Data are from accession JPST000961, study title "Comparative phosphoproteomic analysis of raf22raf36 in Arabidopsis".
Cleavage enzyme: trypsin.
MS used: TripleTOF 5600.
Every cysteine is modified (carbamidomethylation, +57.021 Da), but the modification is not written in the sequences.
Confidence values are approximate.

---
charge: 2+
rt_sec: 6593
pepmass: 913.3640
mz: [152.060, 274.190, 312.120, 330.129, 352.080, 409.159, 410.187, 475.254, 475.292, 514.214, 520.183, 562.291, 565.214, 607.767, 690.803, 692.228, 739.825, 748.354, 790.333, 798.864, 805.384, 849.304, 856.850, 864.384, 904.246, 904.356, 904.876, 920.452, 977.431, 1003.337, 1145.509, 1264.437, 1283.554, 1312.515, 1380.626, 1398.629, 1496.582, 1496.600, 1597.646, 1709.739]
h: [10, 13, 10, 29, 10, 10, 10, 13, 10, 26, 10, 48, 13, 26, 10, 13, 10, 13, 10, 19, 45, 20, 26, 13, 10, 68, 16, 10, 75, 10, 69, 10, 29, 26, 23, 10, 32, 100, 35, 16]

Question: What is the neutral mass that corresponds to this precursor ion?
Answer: The expression (m/z − 1.00728) × 2 evaluates to 1824.713 Da.

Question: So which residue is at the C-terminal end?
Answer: The residue is arginine (R).

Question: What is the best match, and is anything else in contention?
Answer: [+42.0106]-ADTPSS[+79.9663]PAGDGGESGGSVR
Confidence: 99%

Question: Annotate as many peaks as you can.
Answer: {"1496.600": "y16+", "977.431": "y11+", "1145.509": "y13+", "904.356": "parent-H2O++", "562.291": "y6+", "805.384": "y9+", "1597.646": "y17+", "330.129": "b3+", "856.850": "y18++", "1312.515": "y14+", "514.214": "b5+", "607.767": "y14-H3PO4++", "849.304": "b8+", "274.190": "y2+", "475.254": "y5+", "748.354": "y8+", "864.384": "parent-H3PO4++", "1003.337": "b10-H2O+", "312.120": "b3-H2O+", "520.183": "internal PSS[+79.9663]PA", "790.333": "y17-H2O++", "1264.437": "b13+", "1398.629": "y16-H3PO4+"}

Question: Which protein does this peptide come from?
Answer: Nuclear transcription factor Y subunit B-1 (NFYB1, Q9SLG0), residues 2 to 20 (shared; other genes: 2).

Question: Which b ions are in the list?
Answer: b3, b5, b8 and b13.

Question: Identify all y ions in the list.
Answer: y2, y5, y6, y8, y9, y11, y13, y14, y16, y17 and y18.

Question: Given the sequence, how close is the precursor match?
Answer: Theoretical m/z 913.3654; mass error -1.6 ppm.